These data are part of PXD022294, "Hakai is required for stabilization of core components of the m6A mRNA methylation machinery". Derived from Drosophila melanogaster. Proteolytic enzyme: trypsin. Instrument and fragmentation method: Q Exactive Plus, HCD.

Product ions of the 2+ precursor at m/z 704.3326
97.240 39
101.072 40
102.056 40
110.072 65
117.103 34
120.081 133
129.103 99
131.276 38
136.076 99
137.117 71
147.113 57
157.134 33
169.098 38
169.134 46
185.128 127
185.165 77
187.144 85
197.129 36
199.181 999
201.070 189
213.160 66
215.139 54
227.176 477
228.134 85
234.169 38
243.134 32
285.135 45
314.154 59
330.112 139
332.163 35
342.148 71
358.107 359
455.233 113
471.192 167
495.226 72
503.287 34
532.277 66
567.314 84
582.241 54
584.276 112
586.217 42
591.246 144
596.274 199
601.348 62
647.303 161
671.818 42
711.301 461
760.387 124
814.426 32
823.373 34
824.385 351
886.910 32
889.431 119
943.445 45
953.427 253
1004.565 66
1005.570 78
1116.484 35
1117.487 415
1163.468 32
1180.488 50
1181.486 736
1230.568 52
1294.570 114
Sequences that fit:
1) ILC[Nethylmaleimide]EIDTYM[Oxidation]R[Label:13C(6)15N(4)] - 0.99
Modifications: N-ethylmaleimide on C3, oxidation on M9 and a heavy SILAC label on R10
Elemental formula: C54[13C]6H96N10[15N]4O20S2
Mass error: +4.0 ppm
Matched intensity: 77%
Backbone bonds with an ion: 9 of 9
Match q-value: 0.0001
Protein's organism: Drosophila melanogaster
Stretches of unproven order: none
Peaks accounted for:
102.056,immonium E
136.076,immonium Y
185.128,y1
199.181,a2
215.139,int EI-CO
227.176,b2
243.134,int EI
314.154,y2-H2O
330.112,int C[Nethylmaleimide]E-CO
332.163,y2
342.148,int LC[Nethylmaleimide]
358.107,int C[Nethylmaleimide]E
455.233,b3
471.192,int LC[Nethylmaleimide]E
495.226,y3
532.277,y4-CH4SO
582.241,y8-H2O 2+
584.276,b4
586.217,int C[Nethylmaleimide]EID
591.246,y8 2+
596.274,y4
647.303,y5-CH4SO
711.301,y5
760.387,y6-CH4SO
824.385,y6
889.431,y7-CH4SO
953.427,y7
1117.487,y8-CH4SO
1163.468,y8-H2O
1181.486,y8
1230.568,y9-CH4SO
1294.570,y9